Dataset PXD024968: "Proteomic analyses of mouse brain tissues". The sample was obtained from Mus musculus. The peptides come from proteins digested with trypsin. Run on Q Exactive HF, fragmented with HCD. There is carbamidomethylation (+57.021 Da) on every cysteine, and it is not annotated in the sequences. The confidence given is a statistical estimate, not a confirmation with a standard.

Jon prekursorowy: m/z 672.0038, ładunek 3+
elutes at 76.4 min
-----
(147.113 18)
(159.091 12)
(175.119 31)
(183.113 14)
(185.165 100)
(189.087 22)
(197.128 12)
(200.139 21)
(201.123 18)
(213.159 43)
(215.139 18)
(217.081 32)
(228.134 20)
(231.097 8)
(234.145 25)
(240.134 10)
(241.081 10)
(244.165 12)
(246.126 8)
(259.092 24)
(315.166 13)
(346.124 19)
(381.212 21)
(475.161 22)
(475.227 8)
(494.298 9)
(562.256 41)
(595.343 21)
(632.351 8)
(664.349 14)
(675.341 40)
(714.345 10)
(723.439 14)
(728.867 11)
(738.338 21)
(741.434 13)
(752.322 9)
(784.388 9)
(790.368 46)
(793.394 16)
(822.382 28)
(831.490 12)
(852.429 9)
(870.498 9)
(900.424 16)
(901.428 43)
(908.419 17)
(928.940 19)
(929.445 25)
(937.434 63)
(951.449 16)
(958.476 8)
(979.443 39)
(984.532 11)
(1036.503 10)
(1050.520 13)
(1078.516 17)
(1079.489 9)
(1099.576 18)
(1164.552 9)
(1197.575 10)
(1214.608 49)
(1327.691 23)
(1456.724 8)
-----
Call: VLSEEEIDDNFKTLFSK (99%)
Mods: none | Chemical formula: C90H140N20O32 | Mass error: -2.3 ppm | Intensity explained: 37% | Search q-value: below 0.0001 | From protein: Calpain-1 catalytic subunit (Capn1, O35350) | Residues: 536-552 | Taxon: Mus musculus | Observed mass: 2012.990 Da | Order taken from the database: V1-L2, S3-E4, D9-N10
Matched peaks:
147.11	y(1)
185.17	a(2)
213.16	b(2)
234.15	y(2)
346.12	int. SEE
381.21	y(3)
494.30	y(4)
595.34	y(5)
664.35	y(11)^2
723.44	y(6)
728.87	y(12)^2
784.39	y(13)-H2O^2
793.39	y(13)^2
870.50	y(7)
901.43	y(15)^2
1099.58	y(9)
1197.58	y(10)-NH3
1214.61	y(10)
1327.69	y(11)
1456.72	y(12)